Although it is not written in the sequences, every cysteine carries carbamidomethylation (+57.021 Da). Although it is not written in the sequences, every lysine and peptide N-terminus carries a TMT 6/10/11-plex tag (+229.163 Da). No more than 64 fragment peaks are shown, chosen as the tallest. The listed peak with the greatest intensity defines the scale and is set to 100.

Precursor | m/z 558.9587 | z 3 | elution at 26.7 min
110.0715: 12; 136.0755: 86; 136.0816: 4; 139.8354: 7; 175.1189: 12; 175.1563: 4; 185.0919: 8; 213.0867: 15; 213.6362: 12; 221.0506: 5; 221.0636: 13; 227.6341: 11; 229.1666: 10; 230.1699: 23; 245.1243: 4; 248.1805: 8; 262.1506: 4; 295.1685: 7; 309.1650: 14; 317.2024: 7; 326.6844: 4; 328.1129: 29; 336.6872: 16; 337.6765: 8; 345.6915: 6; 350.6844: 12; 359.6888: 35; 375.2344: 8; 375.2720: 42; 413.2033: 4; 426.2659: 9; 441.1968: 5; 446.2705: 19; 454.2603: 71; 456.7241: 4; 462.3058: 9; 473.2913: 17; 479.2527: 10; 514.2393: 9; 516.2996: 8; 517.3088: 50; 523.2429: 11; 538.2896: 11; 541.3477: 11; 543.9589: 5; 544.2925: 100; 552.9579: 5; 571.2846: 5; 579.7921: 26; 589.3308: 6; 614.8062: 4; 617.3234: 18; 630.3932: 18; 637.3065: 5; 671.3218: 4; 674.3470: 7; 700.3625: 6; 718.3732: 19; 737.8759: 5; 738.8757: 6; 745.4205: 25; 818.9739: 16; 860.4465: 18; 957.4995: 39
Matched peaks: 110.0715 imm(H); 136.0755 imm(Y); 175.1189 y1; 185.0919 int PD-CO; 213.0867 int PD; 227.6341 b2++; 230.1699 tag ion; 245.1243 y2-NH3; 262.1506 y2; 309.1650 b3++; 317.2024 b1; 328.1129 int PDD; 350.6844 b4-H2O++; 359.6888 b4++; 375.2344 y3; 426.2659 a2; 441.1968 int PDDI; 446.2705 y4; 454.2603 b2; 456.7241 b6-H2O++; 479.2527 y9++; 514.2393 b7-H2O++; 517.3088 y5; 523.2429 b7++; 552.9579 p-H2O+++; 589.3308 a3; 617.3234 b3; 630.3932 y6; 671.3218 y12-NH3++; 700.3625 b4-H2O; 718.3732 b4; 745.4205 y7; 860.4465 y8; 957.4995 y9
Top hit: SHYTPDDIAALSR
Reliability: 99%
Alternative assignments: none found
Modified residues: only the fixed ones | Monoisotopic mass: 1673.8576 Da | Error: -2.0 ppm | Explained intensity: 62% | Backbone bonds with an ion: 12 of 12 | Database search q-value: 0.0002 | Observed mass: 1673.854 Da | Stretches of unproven order: none

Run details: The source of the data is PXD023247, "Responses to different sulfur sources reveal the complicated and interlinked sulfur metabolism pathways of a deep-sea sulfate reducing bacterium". This sample is of Oceanidesulfovibrio marinus origin. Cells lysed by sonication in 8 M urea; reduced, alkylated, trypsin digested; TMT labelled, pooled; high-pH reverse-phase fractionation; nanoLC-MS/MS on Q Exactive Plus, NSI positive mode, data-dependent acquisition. Sample details: run type: fraction series; strain: CS1; material: cells. Protease: trypsin. Measured on Q Exactive Plus (HCD).